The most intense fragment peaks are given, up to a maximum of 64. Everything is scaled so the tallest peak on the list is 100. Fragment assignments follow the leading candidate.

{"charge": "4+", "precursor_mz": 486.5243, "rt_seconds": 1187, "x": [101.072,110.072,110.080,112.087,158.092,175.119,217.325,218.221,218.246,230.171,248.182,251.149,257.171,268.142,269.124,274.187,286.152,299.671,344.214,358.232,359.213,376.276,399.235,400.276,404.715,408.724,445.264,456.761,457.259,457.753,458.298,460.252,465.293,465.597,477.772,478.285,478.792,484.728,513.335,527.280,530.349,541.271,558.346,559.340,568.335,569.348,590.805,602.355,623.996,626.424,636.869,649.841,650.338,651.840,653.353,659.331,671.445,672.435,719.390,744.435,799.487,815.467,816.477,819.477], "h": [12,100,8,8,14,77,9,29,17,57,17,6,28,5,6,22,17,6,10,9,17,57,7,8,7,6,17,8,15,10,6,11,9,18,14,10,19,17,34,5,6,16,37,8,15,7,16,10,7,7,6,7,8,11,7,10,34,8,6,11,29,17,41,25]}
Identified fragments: 376.276 -> y(1) +K(+229.16) | 513.335 -> y(2) +H | 257.171 -> y(2)^2 | 626.424 -> y(3) +L | 568.335 -> y(7)^2 | 636.869 -> y(8)^2 +H | 359.213 -> b(1) +(+229.16)-E | 404.715 -> b(5)^2 | 484.728 -> b(6)^2 +C(+57.02) | 541.271 -> b(7)^2 +L | 590.805 -> b(8)^2 +V | 659.331 -> b(9)^2 +H | 653.353 -> b(4)-H2O | 101.072 -> imm. Q | 110.072 -> imm. H | 230.171 -> whole tag
Leading candidate: (+229.16)-EQPSHC(+57.02)LVHLHK(+229.16) [very strong]
Mods: a TMT 6/10/11-plex tag on the N-terminus, carbamidomethylation on C6 and a TMT 6/10/11-plex tag on K12
Elemental formula: C80[13C]8H141N23[15N]2O22S
Calculated mass: 1942.0613 Da
Mass error: +3.5 ppm
Matched intensity: 37%
Protein match: Amine oxidase (Ppox, D3ZVN7)
Location: 416-427
Precursor neutral mass: 1942.068 Da

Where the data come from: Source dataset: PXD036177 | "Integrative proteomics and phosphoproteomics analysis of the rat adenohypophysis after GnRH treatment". Organism(s): Rattus norvegicus. The study asks how gonadotropin-releasing hormone (GnRH) stimulation changes protein abundance and protein phosphorylation in the rat adenohypophysis, in relation to FSH synthesis and secretion. Male rats received a GnRH analog (gonadorelin) or served as negative controls, three pooled replicates per group. Samples were TMT-labelled, combined, fractionated by high-pH HPLC and analysed for the proteome and an IMAC-enriched phosphoproteome. Sample conditions: material: adenohypophysis; multiplexed conditions: negative control and GnRH (gonadorelin) treated. Enzymatic digestion was performed using trypsin. The fragmentation method was HCD, and the measurements were made on Q Exactive HF.